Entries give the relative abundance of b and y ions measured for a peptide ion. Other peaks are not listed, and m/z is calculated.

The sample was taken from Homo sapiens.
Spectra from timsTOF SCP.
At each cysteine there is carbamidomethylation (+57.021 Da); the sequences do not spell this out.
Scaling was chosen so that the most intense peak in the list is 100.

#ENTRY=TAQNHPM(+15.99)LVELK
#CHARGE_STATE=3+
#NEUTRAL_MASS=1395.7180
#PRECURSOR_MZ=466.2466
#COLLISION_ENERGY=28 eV
          Peak m/z  RelativeIntensity                ion
--------------------------------------------------------
           552.253              100.0                 b5
           389.239               93.3                 y3
           455.216               87.4               b8^2
           612.824               76.0              y10^2
           415.194               73.3                 b4
           548.795               68.7               y9^2
           301.151               64.0                 b3
           491.773               60.6               y8^2
           398.674               56.0               b7^2
           982.539               53.3                 y8
           748.427               50.7                 y6
           488.308               50.0                 y4
           845.480               46.7                 y7
           423.244               30.0               y7^2
           648.342                6.0              y11^2

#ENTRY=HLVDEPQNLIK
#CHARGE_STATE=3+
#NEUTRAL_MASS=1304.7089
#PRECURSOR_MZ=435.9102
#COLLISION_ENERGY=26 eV
          Peak m/z  RelativeIntensity                ion
--------------------------------------------------------
           356.721              100.0               y6^2
           594.288               56.4                 b5
           615.382               54.7                 y5
           933.442               52.5                 b8
           350.219               46.4                 b3
           712.435               32.4                 y6
           487.324               30.2                 y4
           465.246               25.1                 b4

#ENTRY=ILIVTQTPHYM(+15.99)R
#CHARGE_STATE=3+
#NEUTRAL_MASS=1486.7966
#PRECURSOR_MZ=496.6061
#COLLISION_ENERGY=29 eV
          Peak m/z  RelativeIntensity                ion
--------------------------------------------------------
           719.329              100.0                 y5
           360.168               71.2               y5^2
           227.175               68.6                 b2
           631.322               68.6              y10^2
           525.245               66.7               y8^2
           574.779               62.7               y9^2
           340.259               60.8                 b3
           687.864               59.5              y11^2
          1148.552               55.6                 y9
           474.721               52.9               y7^2
           622.277               50.3                 y4
           502.300               49.0               b9^2
           485.218               43.8                 y3
           948.436               35.3                 y7
           820.377               30.7                 y6
          1049.483               29.4                 y8

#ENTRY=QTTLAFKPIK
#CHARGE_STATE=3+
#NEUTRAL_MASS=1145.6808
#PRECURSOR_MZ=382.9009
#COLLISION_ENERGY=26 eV
          Peak m/z  RelativeIntensity                ion
--------------------------------------------------------
           408.771              100.0               y7^2
           632.413               65.9                 y5
           352.229               61.8               y6^2
           260.197               53.6                 y2
           357.250               51.4                 y3
           485.345               50.4                 y4
           703.450               50.4                 y6
           816.534               31.4                 y7
           444.253               12.3               b8^2

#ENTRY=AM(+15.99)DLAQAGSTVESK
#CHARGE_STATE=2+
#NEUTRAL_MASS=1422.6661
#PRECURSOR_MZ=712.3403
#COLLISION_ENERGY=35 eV
          Peak m/z  RelativeIntensity                ion
--------------------------------------------------------
           518.228              100.0                 b5
           977.490               83.5                y10
           334.107               61.5                 b3
           363.187               56.0                 y3
           646.286               53.2                 b6
           707.357               31.2                 y7
           906.453               20.2                 y9
          1090.574               20.2                y11

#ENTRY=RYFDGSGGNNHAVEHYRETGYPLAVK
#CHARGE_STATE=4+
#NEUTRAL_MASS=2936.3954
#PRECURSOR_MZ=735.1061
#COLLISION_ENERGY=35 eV
          Peak m/z  RelativeIntensity                ion
--------------------------------------------------------
           639.289              100.0                 b5
           534.728               86.0              b10^2
           752.832               79.9              b14^2
           392.175               73.2               b7^2
           527.355               67.7                 y5
           638.776               59.8              b12^2
           603.258               59.1              b11^2
           688.311               56.1              b13^2
           866.954               47.6              y15^2
           831.436               43.3              y14^2
           781.902               40.2              y13^2
           582.267               39.0                 b4
           690.419               39.0                 y6
          1068.449               35.4                b10
           317.218               31.7                 y3
           821.361               30.5              b15^2
          1178.575               29.9              y22^2
           977.530               26.8                 y9
          1045.465                6.7              b18^2

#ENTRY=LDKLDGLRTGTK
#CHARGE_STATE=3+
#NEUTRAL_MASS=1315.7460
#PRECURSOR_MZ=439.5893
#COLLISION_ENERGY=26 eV
          Peak m/z  RelativeIntensity                ion
--------------------------------------------------------
           585.828              100.0              b11^2
           480.777               85.0               y9^2
           357.213               75.0                 b3
           544.825               70.7              y10^2
           406.230               60.0                 y4
           602.338               59.3              y11^2
           732.436               39.3                 y7
           960.547               39.3                 y9
           847.463                6.4                 y8

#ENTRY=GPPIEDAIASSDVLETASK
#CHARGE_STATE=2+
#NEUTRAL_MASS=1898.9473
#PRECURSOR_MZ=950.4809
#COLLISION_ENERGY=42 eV
          Peak m/z  RelativeIntensity                ion
--------------------------------------------------------
           951.478              100.0                b10
           680.325               79.0                 b7
           793.409               73.4                 b8
           609.288               72.0                 b6
           305.182               67.8                 y3
           949.484               67.8                 y9
           747.425               65.0                 y7
          1036.516               62.3                y10
           494.261               58.7                 b5
           535.272               56.6                 y5
           365.218               56.0                 b4
           406.230               54.5                 y4
           648.356               50.3                 y6
           864.446               42.7                 b9
           862.452               28.7                 y8
          1038.510               25.2                b11
          1107.553               25.2                y11
          1535.744               18.9                y15
          1494.732                7.0                b15

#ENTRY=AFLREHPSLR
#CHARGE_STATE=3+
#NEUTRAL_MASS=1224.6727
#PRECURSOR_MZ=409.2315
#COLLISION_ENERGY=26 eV
          Peak m/z  RelativeIntensity                ion
--------------------------------------------------------
           504.291              100.0               y8^2
           754.399               95.0                 b6
           472.288               81.4                 y4
           577.825               77.7               y9^2
           375.235               67.3                 y3
           236.648               59.9               y4^2
           377.703               56.2               b6^2
           305.177               55.4               y5^2
           288.203               42.1                 y2
           447.749               38.8               y7^2
           617.341               33.9                 b5
           609.347               29.8                 y5
           488.298               24.0                 b4
           738.389               16.5                 y6

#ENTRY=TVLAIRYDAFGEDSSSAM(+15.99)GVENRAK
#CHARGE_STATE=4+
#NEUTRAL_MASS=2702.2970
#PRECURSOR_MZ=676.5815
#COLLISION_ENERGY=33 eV
          Peak m/z  RelativeIntensity                ion
--------------------------------------------------------
           920.462              100.0                 y8
           460.735               92.9               y8^2
           539.769               85.1              y10^2
           991.499               83.4                 y9
           626.801               81.9              y12^2
           496.253               77.1               y9^2
           773.426               66.9                 y7
           777.347               66.9              y15^2
          1252.595               63.8                y12
           850.881               63.0              y16^2
           488.294               60.6                 y4
           748.836               60.6              y14^2
           932.520               59.9                 b8
           314.207               59.0                 b3
           502.282               59.0               b9^2
           886.399               55.1              y17^2
           385.245               52.0                 b4
           943.913               37.8              y18^2
           617.337               34.6                 y5
          1078.531               30.7                y10
           684.315               29.9              y13^2
           813.394               25.2              b15^2
           716.405               18.1                 y6
          1003.557               17.3                 b9

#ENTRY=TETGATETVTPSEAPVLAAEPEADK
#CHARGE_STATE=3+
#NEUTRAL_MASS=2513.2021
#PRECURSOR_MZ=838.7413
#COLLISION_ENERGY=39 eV
          Peak m/z  RelativeIntensity                ion
--------------------------------------------------------
           812.907              100.0              y16^2
           570.301               98.7              y11^2
          1139.594               74.5                y11
           943.473               67.8                 y9
           460.204               65.1                 b5
           559.272               55.7                 y5
           912.965               53.7              y18^2
           561.251               53.0                 b6
           830.389               50.3                 y8
           762.383               49.0              y15^2
           690.294               47.0                 b7
           688.315               46.3                 y6
           890.410               43.6                 b9
          1304.585               42.3                b13
           759.352               40.3                 y7
           605.819               30.9              y12^2
          1375.622               22.8                b14